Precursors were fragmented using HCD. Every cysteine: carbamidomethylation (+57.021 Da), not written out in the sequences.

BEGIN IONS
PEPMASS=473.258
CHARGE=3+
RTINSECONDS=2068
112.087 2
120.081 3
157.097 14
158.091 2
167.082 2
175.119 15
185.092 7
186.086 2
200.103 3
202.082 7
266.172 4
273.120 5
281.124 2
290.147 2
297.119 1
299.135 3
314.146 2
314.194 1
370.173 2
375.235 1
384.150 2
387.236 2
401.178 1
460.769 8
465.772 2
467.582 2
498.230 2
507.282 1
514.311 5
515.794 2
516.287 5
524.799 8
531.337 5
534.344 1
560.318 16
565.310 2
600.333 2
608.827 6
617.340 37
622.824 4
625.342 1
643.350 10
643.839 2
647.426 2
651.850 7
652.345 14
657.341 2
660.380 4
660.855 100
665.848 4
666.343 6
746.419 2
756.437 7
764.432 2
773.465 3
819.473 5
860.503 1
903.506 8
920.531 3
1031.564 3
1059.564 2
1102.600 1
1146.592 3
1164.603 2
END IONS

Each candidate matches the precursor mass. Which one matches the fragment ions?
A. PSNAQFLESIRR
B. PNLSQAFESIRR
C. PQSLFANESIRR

A. Matched b and y ions by option: 16 for A, 5 for B and 5 for C.

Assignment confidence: 0.99
Assignments:
- imm R-17, 112.087
- imm F, 120.081
- a2, 157.097
- y1-17, 158.091
- b2-18, 167.082
- y1, 175.119
- b2, 185.092
- internal-NA, 186.086
- internal-AQ, 200.103
- internal-SN, 202.082
- y4^2, 266.172
- internal-SNA, 273.120
- b3-18, 281.124
- b3, 299.135
- internal-NAQ, 314.146
- y2-17, 314.194
- b4, 370.173
- y6^2, 387.236
- internal-SNAQ, 401.178
- y7^2, 460.769
- parent-17^3, 467.582
- b5, 498.230
- y4-17, 514.311
- y8-18^2, 515.794
- y8-17^2, 516.287
- y8^2, 524.799
- y4, 531.337
- y9^2, 560.318
- y10-17^2, 608.827
- y10^2, 617.340
- y5-17, 643.350
- y11-18^2, 651.850
- y11-17^2, 652.345
- y5, 660.380
- y11^2, 660.855
- y6-17, 756.437
- y6, 773.465
- y7-17, 903.506
- y7, 920.531
- y8-17, 1031.564
- y9-17, 1102.600